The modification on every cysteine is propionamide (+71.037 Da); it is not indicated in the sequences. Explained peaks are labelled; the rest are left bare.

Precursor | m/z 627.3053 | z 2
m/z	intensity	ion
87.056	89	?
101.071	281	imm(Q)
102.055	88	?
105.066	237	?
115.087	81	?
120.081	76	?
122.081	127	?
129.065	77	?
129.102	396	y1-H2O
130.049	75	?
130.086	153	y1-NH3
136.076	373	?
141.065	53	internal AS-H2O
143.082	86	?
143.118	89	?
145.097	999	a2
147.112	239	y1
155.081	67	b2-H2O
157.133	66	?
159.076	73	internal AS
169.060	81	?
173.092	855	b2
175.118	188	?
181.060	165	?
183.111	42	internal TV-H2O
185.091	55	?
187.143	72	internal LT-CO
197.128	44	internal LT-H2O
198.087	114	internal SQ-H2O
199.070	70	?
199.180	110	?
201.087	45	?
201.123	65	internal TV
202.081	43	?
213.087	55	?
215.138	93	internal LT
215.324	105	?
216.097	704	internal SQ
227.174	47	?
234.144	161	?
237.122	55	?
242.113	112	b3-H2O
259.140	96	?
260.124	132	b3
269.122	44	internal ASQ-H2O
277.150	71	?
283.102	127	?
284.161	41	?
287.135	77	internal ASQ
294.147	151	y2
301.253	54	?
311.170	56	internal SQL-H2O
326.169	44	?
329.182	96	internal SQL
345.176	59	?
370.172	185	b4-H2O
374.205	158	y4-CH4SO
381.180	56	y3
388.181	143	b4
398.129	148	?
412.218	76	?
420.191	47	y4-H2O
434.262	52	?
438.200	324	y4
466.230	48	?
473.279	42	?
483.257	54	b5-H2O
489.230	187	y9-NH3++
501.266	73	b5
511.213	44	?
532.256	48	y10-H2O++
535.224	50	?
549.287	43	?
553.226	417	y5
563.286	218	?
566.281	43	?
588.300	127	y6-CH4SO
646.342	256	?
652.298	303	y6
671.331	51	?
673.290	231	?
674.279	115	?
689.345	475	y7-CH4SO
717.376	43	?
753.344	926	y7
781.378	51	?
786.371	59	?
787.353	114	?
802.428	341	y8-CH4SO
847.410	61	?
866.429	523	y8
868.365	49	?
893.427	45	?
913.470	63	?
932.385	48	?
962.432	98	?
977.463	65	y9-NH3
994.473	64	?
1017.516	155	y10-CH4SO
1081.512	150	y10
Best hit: TASQLTVDGSM[Oxidation]K
Assignment confidence: confident, 99%
Molecular formula: C50H88N14O21S
Calculated monoisotopic mass: 1252.5969 Da
Precursor error: -0.7 ppm
Explained intensity: 65%
Bond coverage: 10 of 11
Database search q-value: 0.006
Neutral mass: 1252.596 Da
Cleavage: one end was not made by the enzyme
Order taken from the database: T1-A2

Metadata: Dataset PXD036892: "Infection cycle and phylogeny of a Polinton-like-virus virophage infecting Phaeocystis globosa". Sample details: method: Q Exactive HF. Protease: trypsin. Fragmented by HCD.